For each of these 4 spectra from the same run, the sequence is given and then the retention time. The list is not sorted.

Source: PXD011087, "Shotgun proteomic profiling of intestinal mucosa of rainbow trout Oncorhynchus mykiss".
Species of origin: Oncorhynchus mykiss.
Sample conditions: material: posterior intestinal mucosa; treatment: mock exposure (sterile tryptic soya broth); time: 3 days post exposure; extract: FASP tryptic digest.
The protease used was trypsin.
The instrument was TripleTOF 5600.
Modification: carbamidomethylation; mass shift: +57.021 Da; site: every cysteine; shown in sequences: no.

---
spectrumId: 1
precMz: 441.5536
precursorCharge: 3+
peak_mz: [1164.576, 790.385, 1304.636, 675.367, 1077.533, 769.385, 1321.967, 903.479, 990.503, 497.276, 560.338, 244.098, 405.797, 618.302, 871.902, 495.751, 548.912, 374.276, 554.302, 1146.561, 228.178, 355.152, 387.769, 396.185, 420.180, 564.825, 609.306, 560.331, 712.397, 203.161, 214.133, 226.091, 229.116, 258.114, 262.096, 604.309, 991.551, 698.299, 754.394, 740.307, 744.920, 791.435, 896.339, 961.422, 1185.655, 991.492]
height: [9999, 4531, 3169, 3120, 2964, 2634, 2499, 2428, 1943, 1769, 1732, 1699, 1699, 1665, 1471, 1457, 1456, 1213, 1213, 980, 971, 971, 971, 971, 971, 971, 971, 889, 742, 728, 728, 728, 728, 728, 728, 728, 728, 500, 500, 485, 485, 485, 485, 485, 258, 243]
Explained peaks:
229.12	int(LD)
374.28	y_3
420.18	b_5
495.75	y_9^2
560.34	y_5
609.31	y_12-H2O^2
618.30	y_12^2
675.37	y_6
790.39	y_7
903.48	y_8
990.50	y_9
1077.53	y_10
1146.56	y_11-H2O
1164.58	y_11
Candidate: SASSSLDDGEVKK
Conf.: 99%
Not ruled out: none
tR = 18.8 min

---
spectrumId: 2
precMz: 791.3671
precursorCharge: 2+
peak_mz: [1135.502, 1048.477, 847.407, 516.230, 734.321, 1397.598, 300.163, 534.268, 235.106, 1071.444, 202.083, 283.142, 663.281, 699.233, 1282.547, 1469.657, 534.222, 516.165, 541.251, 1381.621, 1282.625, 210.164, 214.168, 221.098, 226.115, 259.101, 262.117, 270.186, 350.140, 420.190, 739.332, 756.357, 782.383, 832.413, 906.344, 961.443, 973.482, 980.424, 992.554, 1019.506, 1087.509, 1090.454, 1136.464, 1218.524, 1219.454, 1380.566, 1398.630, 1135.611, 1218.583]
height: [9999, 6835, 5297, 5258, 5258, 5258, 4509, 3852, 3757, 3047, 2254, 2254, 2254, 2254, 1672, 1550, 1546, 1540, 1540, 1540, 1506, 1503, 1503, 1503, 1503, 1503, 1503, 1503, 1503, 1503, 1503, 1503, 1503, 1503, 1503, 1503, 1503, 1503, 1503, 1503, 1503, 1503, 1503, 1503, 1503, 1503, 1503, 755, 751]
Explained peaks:
516.23	y_4-H2O
663.28	y_5
734.32	y_6
847.41	y_7
961.44	y_8
1048.48	b_10
1135.50	y_10
1380.57	y_12-NH3
1397.60	y_12
Candidate: LADFSSNLAEEEEK
Conf.: 99%
Not ruled out: none
tR = 48.4 min

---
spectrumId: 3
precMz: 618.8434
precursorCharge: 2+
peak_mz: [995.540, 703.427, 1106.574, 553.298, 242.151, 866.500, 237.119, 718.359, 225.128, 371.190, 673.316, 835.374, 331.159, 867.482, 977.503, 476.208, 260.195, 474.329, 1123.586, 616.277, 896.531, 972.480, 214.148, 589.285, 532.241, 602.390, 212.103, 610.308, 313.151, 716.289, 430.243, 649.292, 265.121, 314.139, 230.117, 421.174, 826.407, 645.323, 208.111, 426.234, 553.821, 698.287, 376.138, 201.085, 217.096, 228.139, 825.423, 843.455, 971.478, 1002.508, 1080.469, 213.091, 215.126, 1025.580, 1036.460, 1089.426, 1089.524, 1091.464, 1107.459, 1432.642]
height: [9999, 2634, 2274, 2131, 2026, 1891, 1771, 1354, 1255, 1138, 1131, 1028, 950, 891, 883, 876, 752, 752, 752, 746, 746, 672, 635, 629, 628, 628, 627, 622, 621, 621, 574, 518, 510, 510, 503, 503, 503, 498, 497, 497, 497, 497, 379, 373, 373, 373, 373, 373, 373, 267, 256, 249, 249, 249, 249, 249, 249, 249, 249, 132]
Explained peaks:
242.15	b_2
260.20	y_2
265.12	int(YT)
313.15	int(TQT-H2O)
331.16	int(TQT)
371.19	b_3
421.17	int(QEY)
474.33	y_4
553.30	y_9-H2O^2
602.39	y_5
703.43	y_6
866.50	y_7
977.50	b_8
995.54	y_8
1106.57	y_9-NH3
1123.59	y_9
Candidate: LQEYTQTILK
Conf.: 99%
Not ruled out: none
tR = 46.1 min

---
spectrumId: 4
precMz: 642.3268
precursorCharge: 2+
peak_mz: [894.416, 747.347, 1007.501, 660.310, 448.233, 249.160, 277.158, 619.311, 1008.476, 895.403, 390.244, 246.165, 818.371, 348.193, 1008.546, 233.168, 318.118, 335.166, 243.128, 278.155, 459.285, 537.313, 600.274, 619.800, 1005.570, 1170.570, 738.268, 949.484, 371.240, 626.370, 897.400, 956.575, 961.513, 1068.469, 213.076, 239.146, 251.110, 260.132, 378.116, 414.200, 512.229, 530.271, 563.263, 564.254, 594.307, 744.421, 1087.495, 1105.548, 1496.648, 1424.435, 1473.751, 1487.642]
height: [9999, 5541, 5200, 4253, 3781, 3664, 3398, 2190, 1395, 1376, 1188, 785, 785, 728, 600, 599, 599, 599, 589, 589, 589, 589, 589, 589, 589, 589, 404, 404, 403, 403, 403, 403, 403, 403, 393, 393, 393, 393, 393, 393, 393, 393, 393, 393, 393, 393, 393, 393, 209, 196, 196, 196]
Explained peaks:
249.16	a_2
277.16	b_2
318.12	y_2-NH3
348.19	int(IFS)
390.24	b_3
448.23	y_3
537.31	b_4
563.26	y_4
660.31	y_5
747.35	y_6
894.42	y_7
949.48	b_8
1007.50	y_8
1170.57	y_9
Candidate: LYIFSPDLCR
Conf.: 99%
Not ruled out: none
tR = 66.0 min